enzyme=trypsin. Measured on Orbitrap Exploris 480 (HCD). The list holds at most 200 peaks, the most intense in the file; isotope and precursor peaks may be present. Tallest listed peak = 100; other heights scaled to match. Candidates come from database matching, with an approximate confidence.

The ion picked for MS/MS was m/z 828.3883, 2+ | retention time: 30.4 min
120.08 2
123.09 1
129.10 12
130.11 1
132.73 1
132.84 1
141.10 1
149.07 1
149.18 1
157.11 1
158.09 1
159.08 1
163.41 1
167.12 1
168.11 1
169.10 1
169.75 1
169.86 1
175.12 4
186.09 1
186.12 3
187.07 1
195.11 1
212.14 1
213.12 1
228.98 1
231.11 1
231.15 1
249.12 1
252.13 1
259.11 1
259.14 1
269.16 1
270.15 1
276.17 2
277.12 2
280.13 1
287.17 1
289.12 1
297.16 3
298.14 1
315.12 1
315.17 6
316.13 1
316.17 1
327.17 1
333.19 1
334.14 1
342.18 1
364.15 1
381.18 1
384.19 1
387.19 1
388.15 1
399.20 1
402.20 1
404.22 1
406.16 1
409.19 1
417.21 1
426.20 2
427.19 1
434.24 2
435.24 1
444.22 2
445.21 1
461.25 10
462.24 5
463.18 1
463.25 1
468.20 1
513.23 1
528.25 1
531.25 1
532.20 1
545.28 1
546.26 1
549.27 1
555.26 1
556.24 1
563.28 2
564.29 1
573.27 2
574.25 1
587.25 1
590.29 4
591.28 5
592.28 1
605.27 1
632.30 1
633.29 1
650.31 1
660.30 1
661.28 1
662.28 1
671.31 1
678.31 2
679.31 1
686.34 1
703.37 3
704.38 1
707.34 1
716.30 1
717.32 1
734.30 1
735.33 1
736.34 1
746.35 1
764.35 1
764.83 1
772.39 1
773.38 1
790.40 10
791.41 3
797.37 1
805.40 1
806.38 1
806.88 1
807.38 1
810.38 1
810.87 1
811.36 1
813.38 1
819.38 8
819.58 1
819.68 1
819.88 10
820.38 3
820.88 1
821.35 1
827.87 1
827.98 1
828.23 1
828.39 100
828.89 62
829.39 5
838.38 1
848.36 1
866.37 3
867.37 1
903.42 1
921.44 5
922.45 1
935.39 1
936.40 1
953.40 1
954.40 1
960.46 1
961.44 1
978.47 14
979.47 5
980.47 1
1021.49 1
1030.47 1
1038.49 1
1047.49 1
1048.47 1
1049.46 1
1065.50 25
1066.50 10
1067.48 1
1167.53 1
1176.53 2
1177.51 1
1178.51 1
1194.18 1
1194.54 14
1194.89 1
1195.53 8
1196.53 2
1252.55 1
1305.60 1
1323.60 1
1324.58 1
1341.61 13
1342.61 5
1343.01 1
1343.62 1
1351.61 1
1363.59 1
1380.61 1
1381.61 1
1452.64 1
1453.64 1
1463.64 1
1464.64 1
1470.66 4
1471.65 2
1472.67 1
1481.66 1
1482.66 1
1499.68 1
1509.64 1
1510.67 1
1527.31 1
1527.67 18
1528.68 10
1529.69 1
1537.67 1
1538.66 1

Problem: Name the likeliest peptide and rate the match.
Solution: KGEFESGMSLEGQTR
Confidence: firm, 99%

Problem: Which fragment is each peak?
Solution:
| m/z | ion |
|---|---|
| 175.12 | y1 |
| 276.17 | y2 |
| 404.22 | y3 |
| 461.25 | y4 |
| 590.29 | y5 |
| 703.37 | y6 |
| 790.40 | y7 |
| 921.44 | y8 |
| 978.47 | y9 |
| 1065.50 | y10 |
| 1194.54 | y11 |
| 1341.61 | y12 |
| 671.31 | y12++ |
| 1470.66 | y13 |
| 1527.67 | y14 |
| 186.12 | b2 |
| 315.17 | b3 |
| 462.24 | b4 |
| 591.28 | b5 |
| 678.31 | b6 |
| 735.33 | b7 |
| 866.37 | b8 |
| 953.40 | b9 |
| 1252.55 | b12 |
| 1380.61 | b13 |
| 1481.66 | b14 |
| 157.11 | y1-H2O |
| 158.09 | y1-NH3 |
| 259.14 | y2-NH3 |
| 387.19 | y3-NH3 |
| 686.34 | y6-NH3 |
| 773.38 | y7-NH3 |
| 960.46 | y9-H2O |
| 961.44 | y9-NH3 |
| 1047.49 | y10-H2O |
| 1176.53 | y11-H2O |
| 1323.60 | y12-H2O |
| 1324.58 | y12-NH3 |
| 1452.64 | y13-H2O |
| 168.11 | b2-H2O |
| 169.10 | b2-NH3 |
| 297.16 | b3-H2O |
| 298.14 | b3-NH3 |
| 444.22 | b4-H2O |
| 445.21 | b4-NH3 |
| 573.27 | b5-H2O |
| 574.25 | b5-NH3 |
| 660.30 | b6-H2O |
| 661.28 | b6-NH3 |
| 717.32 | b7-H2O |
| 848.36 | b8-H2O |
| 935.39 | b9-H2O |
| 468.20 | b9-H2O++ |
| 1048.47 | b10-H2O |
| 1049.46 | b10-NH3 |
| 1177.51 | b11-H2O |
| 1363.59 | b13-NH3 |
| 1463.64 | b14-H2O |
| 1464.64 | b14-NH3 |
| 287.17 | a3 |
| 434.24 | a4 |
| 563.28 | a5 |
| 650.31 | a6 |
| 838.38 | a8 |
| 819.38 | p-H2O++ |
| 819.88 | p-NH3++ |
| 828.39 | p++ |
| 159.08 | internal GE-CO |
| 187.07 | internal GE |
| 249.12 | internal EF-CO |
| 259.11 | internal EF-H2O |
| 277.12 | internal EF |
| 316.13 | internal GEF-H2O |
| 334.14 | internal GEF |
| 364.15 | internal FES |
| 388.15 | internal EFE-H2O |
| 406.16 | internal EFE |
| 463.18 | internal GEFE |
| 120.08 | immonium F |
| 316.17 | b3 M+1 |
| 435.24 | a4 M+1 |
| 564.29 | a5 M+1 |
| 592.28 | b5 M+1 |
| 662.28 | b6-NH3 M+1 |
| 679.31 | b6 M+1 |
| 704.38 | y6 M+1 |
| 736.34 | b7 M+1 |
| 791.41 | y7 M+1 |
| 820.38 | p-NH3++ M+1 |
| 820.88 | p-NH3++ M+2 |
| 828.89 | p++ M+1 |
| 829.39 | p++ M+2 |
| 867.37 | b8 M+1 |
| 922.45 | y8 M+1 |
| 936.40 | b9-H2O M+1 |
| 954.40 | b9 M+1 |
| 979.47 | y9 M+1 |
| 980.47 | y9 M+2 |
| 1066.50 | y10 M+1 |
| 1178.51 | b11-H2O M+1 |
| 1195.53 | y11 M+1 |
| 1342.61 | y12 M+1 |
| 1381.61 | b13 M+1 |
| 1453.64 | y13-H2O M+1 |
| 1471.65 | y13 M+1 |
| 1472.67 | y13 M+2 |
| 1482.66 | b14 M+1 |
| 1528.68 | y14 M+1 |